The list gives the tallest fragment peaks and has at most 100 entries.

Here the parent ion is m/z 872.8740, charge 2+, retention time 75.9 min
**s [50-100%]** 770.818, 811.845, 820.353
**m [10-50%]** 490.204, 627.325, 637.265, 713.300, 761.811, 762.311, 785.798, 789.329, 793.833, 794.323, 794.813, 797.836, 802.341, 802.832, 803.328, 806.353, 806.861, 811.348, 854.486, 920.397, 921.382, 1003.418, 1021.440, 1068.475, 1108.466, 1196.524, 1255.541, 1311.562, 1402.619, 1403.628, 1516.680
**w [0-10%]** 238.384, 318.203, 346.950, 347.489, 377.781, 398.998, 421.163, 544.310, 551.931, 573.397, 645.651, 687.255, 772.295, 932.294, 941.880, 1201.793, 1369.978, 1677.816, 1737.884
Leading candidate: NNNFFSTKDQDNDVS
Probability correct: 0.99
PTMs: none; Molecular formula: C72H105N21O30; Precursor mass error: -0.1 ppm; Explained intensity: 61%; Cleavages seen: 12 of 14; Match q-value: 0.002; Source protein: Ficolin-1 (FCN1, O00602); Protein's organism: Homo sapiens; Precursor neutral mass: 1743.733 Da; Stretches of unproven order: K8-D9
Assignments:
770.818,b13 2+
811.845,b14-NH3 2+
820.353,b14 2+
762.311,b13-NH3 2+
811.348,b14-H2O 2+
1108.466,y10
1255.541,y11
806.861,y14-H2O 2+
490.204,b4
1003.418,y9-H2O
637.265,b5
920.397,y8
1068.475,b9
1021.440,y9
761.811,b13-H2O 2+
1311.562,b11
1403.628,y12 isotope
1402.619,y12
1196.524,b10
713.300,b12 2+
1516.680,y13

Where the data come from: Material from Homo sapiens was analysed. Cell lysis, HLA class I capture with W6/32 or HLA-DR capture with L243 on Protein A Sepharose, acetic acid elution, MWCO filtration, C18 StageTip desalting; nanoLC-MS/MS on in-house C18 columns, Orbitrap Elite (patients) or Fusion Lumos (cell lines). Sample conditions: material: peripheral blood mononuclear cells; clinical group: acute myeloid leukemia; extract: HLA-bound peptides (immunoprecipitation). Digestion: none; peptides measured without protease treatment. Fragmentation was carried out by CID.